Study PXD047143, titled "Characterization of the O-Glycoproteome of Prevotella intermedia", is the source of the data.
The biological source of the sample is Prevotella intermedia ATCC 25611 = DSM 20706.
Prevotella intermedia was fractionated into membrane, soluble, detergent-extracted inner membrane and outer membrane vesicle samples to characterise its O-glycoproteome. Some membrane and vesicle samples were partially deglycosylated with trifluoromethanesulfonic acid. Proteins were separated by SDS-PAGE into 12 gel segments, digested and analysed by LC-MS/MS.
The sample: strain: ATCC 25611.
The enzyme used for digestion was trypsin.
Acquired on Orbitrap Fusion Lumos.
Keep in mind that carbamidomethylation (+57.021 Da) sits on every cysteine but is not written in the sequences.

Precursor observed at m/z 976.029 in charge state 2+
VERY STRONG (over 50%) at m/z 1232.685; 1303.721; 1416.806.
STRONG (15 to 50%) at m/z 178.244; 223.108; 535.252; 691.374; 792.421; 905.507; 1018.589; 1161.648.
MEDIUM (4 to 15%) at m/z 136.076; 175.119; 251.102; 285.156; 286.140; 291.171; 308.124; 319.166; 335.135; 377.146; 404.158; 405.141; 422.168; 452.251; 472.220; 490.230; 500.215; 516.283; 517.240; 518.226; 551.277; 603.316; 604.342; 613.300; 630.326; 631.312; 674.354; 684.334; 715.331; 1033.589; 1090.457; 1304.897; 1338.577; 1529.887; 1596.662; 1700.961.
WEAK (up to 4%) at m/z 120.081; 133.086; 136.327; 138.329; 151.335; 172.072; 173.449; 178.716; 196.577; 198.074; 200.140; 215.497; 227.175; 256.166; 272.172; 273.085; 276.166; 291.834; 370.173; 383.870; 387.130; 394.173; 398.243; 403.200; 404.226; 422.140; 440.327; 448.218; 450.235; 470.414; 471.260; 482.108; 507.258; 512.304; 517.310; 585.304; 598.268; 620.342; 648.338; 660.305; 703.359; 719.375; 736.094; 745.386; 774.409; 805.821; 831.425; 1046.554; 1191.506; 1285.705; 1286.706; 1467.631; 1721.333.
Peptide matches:
- SYGNLLAAE(me)LLTSSLQTR [0.90]
Modifications: methylation on E9
Molecular formula: C85H143N23O29
Matched intensity: 73%
Bonds covered: 16 of 17
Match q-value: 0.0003
Observed mass: 1950.043 Da
Order not shown by the fragments: S1-Y2
Identified fragments: {"y(1)": 175.119, "y(2)": 276.166, "y(3)": 404.226, "y(4)": 517.310, "y(5)": 604.342, "y(6)": 691.374, "y(7)": 792.421, "y(8)": 905.507, "y(9)": 1018.589, "y(10)": 1161.648, "y(11)": 1232.685, "y(12)": 1303.721, "y(13)": 1416.806, "y(14)": 1529.887, "y(16)": 1700.961, "b(2)": 251.102, "b(3)": 308.124, "b(4)": 422.168, "b(5)": 535.252, "b(6)": 648.338, "b(7)": 719.375, "b(10)": 1046.554, "y(7)-H2O": 774.409, "y(12)-H2O": 1285.705, "y(12)-NH3": 1286.706, "b(4)-H2O": 404.158, "b(4)-NH3": 405.141, "b(5)-H2O": 517.240, "b(5)-NH3": 518.226, "b(6)-H2O": 630.326, "b(6)-NH3": 631.312, "a(2)": 223.108, "a(4)": 394.173, "a(5)": 507.258, "a(6)": 620.342, "internal GN": 172.072, "internal LL": 227.175, "internal LAA": 256.166, "internal GNL": 285.156, "internal AAE(me)": 286.140, "internal YGN": 335.135, "internal GNLL": 398.243, "internal YGNL": 448.218, "imm(Y)": 136.076}